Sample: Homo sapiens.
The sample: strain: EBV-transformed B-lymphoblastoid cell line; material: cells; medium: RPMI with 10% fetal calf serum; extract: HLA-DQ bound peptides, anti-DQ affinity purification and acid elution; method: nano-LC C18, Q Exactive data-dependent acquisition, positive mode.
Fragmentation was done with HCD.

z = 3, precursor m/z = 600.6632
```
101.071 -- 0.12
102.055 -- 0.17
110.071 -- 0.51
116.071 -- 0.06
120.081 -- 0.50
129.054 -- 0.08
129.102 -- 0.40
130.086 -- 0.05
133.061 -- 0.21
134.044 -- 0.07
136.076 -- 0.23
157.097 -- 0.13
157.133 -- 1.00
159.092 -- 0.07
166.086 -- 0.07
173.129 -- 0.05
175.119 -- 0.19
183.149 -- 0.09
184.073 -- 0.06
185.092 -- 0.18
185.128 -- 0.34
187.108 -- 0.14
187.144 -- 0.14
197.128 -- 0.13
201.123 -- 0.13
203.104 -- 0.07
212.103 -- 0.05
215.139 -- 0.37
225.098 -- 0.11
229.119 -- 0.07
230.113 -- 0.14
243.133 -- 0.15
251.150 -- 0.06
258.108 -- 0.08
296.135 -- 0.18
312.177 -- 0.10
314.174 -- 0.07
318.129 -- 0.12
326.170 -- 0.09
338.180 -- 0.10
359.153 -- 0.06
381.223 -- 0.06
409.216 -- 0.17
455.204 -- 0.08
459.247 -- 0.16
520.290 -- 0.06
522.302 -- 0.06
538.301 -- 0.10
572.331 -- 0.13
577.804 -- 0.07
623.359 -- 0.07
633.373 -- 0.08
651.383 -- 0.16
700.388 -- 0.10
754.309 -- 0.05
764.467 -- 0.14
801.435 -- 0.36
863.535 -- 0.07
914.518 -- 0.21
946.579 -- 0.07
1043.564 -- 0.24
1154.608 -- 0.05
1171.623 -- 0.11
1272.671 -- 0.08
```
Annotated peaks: y1 +R 175.119, y2 +H 312.177, y3 +F 459.247, y4 +L 572.331, y5 +Q 700.388, y6 +T 801.435, y7 +I 914.518, y8 +E 1043.564, y9 +Q 1171.623, y10 +T 1272.671, b2 +AI 185.128, b3 +E 314.174, y9-NH3^2 577.804, a2 157.133, int(TT-H2O) 185.092, int(IT-CO) 187.144, int(IT-H2O) 197.128, int(TT) 203.104, int(TQ-H2O) 212.103, int(IT) 215.139, int(TQ) 230.113, int(IE) 243.133, int(QE) 258.108, int(TQE) 359.153, imm. Q 101.071, imm. E 102.055, imm. H 110.071, imm. F 120.081
Putative peptide: AIEITTQEITQLFHR
Probability correct: 99%
Molecular formula: C80H130N22O25; Monoisotopic mass: 1798.9577 Da; Matched intensity: 61%; Protein match: Syntaxin-16 (STX16, O14662); Position in protein: 121-135; Protein's organism: Homo sapiens; Precursor neutral mass: 1798.968 Da; Residues the ladder does not order: A1-I2, I4-T5